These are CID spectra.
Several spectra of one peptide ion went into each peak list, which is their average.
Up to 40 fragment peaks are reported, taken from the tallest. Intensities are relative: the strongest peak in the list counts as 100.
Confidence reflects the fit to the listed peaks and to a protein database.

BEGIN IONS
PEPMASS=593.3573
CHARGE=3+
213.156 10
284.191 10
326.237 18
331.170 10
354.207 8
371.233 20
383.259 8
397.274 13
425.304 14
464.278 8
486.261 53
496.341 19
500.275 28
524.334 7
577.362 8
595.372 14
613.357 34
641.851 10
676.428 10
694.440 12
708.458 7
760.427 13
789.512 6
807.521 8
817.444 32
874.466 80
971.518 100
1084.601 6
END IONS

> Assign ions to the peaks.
[(371.23, "y3 +PVR"), (500.28, "y4 +E"), (613.36, "y5 +L"), (760.43, "y6 +F"), (817.44, "y7 +G"), (874.47, "y8 +G"), (971.52, "y9 +P"), (486.26, "y9^2+"), (1084.60, "y10 +L"), (641.85, "y12^2+ +PT"), (213.16, "b2 +LV"), (326.24, "b3 +L"), (425.30, "b4 +V"), (496.34, "b5 +A"), (694.44, "b7 +PT"), (807.52, "b8 +L"), (354.21, "y3-NH3"), (676.43, "b7-H2O"), (789.51, "b8-H2O"), (284.19, "internal LVA"), (383.26, "internal VLVA")]

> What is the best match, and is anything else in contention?
1. LVLVAPTLPGGFLEPVR (99%)